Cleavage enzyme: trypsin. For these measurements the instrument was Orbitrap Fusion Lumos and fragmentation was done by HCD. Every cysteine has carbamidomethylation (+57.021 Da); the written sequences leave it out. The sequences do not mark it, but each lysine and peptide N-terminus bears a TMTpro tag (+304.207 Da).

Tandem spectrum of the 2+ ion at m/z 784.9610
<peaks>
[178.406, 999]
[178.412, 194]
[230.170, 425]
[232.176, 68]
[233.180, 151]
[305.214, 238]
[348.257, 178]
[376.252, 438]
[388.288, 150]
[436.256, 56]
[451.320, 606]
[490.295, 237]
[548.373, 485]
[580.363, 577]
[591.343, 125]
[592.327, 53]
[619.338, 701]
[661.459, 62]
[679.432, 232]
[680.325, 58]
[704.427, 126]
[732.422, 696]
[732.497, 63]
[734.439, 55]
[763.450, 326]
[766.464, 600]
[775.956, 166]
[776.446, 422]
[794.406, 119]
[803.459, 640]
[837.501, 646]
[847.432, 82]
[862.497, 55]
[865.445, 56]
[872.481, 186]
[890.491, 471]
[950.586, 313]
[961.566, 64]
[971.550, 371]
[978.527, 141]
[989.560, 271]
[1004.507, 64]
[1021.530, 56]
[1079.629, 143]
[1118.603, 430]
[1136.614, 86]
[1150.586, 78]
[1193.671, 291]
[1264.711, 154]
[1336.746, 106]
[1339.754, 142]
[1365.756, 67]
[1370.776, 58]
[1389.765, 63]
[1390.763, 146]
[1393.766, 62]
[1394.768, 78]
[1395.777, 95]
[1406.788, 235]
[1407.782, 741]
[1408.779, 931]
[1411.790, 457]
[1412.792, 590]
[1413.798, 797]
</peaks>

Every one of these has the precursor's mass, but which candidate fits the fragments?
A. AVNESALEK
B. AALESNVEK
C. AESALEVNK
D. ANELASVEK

D; ANELASVEK. b and y ions matched in the spectrum: 6 for A, 9 for B, 6 for C and 16 for D.

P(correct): 99%
What each peak is: 305.214: intact tag, 348.257: a1, 376.252: b1, 451.320: y1, 490.295: b2, 580.363: y2, 591.343: a3, 619.338: b3, 679.432: y3, 704.427: a4, 732.422: b4, 766.464: y4, 775.956: precursor-H2O 2+, 776.446: precursor-NH3 2+, 803.459: b5, 837.501: y5, 862.497: a6, 872.481: b6-H2O, 890.491: b6, 950.586: y6, 961.566: a7, 971.550: b7-H2O, 989.560: b7, 1079.629: y7, 1118.603: b8, 1193.671: y8